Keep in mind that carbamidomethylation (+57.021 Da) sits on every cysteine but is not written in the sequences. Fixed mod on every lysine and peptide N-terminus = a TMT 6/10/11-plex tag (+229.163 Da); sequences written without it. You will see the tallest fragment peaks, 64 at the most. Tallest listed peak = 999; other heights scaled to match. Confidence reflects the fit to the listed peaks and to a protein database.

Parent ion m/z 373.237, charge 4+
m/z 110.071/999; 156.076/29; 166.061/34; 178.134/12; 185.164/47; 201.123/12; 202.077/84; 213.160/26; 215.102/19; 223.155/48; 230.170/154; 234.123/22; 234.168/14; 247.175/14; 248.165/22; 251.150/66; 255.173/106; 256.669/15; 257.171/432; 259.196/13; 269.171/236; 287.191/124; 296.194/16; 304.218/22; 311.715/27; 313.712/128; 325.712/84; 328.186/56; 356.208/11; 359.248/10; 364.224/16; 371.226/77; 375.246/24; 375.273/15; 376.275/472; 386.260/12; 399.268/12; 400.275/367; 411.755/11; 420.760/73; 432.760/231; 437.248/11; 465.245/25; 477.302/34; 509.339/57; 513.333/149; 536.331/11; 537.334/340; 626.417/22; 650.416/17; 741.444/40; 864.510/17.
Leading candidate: GIHIVDLHK - 99%
PTMs: only the fixed ones; Share of listed intensity explained: 90%; Backbone bonds with an ion: 8 of 8; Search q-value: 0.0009; Measured neutral mass: 1488.919 Da
Assignments: 110.071 imm. H, 376.275 y_1, 257.171 y_2^2, 400.275 b_2, 537.334 b_3, 269.171 b_3^2, 432.760 b_6^2, 230.170 whole tag, 513.333 y_2, 313.712 y_3^2, 287.191 b_1, 325.712 b_4^2, 371.226 y_4^2, 420.760 y_5^2, 251.150 int(IH), 509.339 a_3, 328.186 int(IVD), 223.155 int(IH-28), 185.164 int(IV-28), 741.444 y_4, 477.302 y_6^2, 213.160 int(IV), 465.245 int(HIVD), 375.246 b_5^2, 626.417 y_3, 215.102 int(VD), 864.510 b_6, 650.416 b_4, 364.224 y_7^3, 259.196 a_1, 411.755 y_5-18^2, 359.248 y_1-17

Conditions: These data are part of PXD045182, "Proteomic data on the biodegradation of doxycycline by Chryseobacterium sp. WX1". The sample was obtained from Chryseobacterium sp. P567. Digest: trypsin. The peptide ions were fragmented by HCD; the mass spectrometer was Orbitrap Exploris 480.